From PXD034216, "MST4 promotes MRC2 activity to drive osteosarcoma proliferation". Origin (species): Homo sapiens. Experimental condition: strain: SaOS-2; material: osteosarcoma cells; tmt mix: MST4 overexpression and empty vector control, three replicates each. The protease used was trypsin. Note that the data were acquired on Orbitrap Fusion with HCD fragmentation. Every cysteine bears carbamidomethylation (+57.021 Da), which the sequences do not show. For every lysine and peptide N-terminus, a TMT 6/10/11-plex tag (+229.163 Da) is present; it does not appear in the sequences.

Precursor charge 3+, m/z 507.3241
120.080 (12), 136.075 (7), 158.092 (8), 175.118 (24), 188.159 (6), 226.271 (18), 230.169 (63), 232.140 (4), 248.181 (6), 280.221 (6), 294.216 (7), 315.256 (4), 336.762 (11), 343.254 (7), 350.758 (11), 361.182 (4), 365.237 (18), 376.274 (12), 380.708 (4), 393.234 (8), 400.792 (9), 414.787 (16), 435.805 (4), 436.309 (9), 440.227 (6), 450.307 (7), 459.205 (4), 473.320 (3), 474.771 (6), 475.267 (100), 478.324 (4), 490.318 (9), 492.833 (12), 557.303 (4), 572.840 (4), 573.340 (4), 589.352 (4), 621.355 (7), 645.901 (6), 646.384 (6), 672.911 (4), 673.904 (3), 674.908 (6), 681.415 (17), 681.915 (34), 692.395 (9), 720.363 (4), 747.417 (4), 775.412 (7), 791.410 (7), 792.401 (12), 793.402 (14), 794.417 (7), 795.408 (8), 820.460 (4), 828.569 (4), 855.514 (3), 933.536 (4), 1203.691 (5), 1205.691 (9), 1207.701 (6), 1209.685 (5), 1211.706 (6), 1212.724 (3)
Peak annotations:
ion	m/z
y1	376.274
y2	490.318
y3	621.355
y4	692.395
y5	820.460
y6	933.536
b1²⁺	294.216
b2²⁺	350.758
b3	828.569
b3²⁺	414.787
b4²⁺	450.307
whole tag	230.169
Possible sequences:
  KLQAMNK (90%)
Modified residues: only the fixed ones
Elemental formula: C59[13C]12H125N14[15N]3O16S
Error: -1.3 ppm
Explained intensity: 23%
Species: Homo sapiens
Precursor neutral mass: 1518.950 Da